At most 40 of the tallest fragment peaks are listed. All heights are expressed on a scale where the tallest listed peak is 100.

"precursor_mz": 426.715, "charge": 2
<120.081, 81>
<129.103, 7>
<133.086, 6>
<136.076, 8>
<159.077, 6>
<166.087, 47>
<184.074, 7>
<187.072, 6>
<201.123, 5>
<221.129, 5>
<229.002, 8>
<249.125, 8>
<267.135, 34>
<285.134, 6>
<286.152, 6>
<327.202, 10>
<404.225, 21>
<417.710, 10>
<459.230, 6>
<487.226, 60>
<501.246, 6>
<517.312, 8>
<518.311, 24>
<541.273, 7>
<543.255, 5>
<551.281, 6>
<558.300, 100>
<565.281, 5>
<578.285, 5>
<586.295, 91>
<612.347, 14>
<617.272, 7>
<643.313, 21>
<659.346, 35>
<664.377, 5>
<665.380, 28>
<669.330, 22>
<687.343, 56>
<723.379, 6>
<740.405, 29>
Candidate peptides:
1) RDASGVTF - very likely
Bond coverage: 3 of 7; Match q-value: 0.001; From protein: Immunoglobulin heavy constant alpha 1 (IGHA1, P01876); Protein's organism: Homo sapiens; Order taken from the database: R1-G5
Fragment annotation:
y1 +F 166.087
y2 +T 267.135
b5 487.226
b6 +V 586.295
b7 +T 687.343
y2-H2O 249.125
b7-H2O 669.330
a5 459.230
a6 558.300
a7 659.346
precursor-H2O(2+) 417.710
internal-AS 159.077
internal-DA 187.072
internal-VT 201.123
immonium F 120.081

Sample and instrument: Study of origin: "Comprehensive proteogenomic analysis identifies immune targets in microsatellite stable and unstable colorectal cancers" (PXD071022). The sample comes from Homo sapiens. Sample details: material: primary tumor tissue (large intestine); clinical group: colorectal adenocarcinoma; extract: HLA class I peptides (W6/32 immunoprecipitation). Digestion: none; peptides measured without protease treatment. Tandem mass spectra were obtained on Orbitrap Ascend.